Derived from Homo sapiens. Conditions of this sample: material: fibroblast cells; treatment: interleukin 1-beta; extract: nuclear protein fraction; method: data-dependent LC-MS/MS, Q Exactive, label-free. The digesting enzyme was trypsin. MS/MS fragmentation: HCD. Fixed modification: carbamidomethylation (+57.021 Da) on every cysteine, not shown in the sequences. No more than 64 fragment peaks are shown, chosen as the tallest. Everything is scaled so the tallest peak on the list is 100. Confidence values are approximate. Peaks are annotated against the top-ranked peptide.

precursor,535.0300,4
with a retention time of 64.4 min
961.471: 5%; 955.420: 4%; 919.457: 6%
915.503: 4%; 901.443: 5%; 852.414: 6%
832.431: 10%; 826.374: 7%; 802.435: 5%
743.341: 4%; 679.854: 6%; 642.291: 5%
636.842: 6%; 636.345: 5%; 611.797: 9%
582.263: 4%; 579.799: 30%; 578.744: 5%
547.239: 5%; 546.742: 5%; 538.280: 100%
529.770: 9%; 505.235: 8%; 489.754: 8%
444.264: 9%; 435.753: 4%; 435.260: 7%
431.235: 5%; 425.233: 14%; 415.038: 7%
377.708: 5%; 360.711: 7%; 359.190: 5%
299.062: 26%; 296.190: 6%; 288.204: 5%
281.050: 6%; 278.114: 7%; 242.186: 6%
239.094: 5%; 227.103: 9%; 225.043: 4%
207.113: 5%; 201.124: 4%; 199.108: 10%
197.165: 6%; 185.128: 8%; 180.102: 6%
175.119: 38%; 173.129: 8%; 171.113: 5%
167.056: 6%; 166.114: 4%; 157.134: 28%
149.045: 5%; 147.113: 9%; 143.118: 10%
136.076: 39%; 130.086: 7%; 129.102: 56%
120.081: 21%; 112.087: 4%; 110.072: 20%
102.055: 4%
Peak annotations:
y1 +R: 175.119
y2^2+ +R: 166.114
y4^2+ +FL: 296.190
y5^2+ +E: 360.711
y6^2+ +E: 425.233
y7^2+ +E: 489.754
y8^2+ +P: 538.280
y8^3+: 359.190
y9^2+ +M(+15.99): 611.797
b2 +KL: 242.186
b7: 802.435
y6-NH3: 832.431
y7-NH3: 961.471
y8-NH3^2+: 529.770
y9-CH4SO^2+: 579.799
immonium E: 102.055
immonium R-NH3: 112.087
immonium F: 120.081
Rank 1: KLKTEDSLM(+15.99)PEEEFLRR [99%]
Modifications: oxidation on M9; Calculated mass: 2136.0885 Da; Precursor error: +1.1 ppm; Matched intensity: 41%; Source protein: Splicing factor 3A subunit 1 (SF3A1, Q15459); Protein positions: 684-700; Observed mass: 2136.091 Da; Order not fixed by the main ion series: K1-L2, K3-S7, F14-L15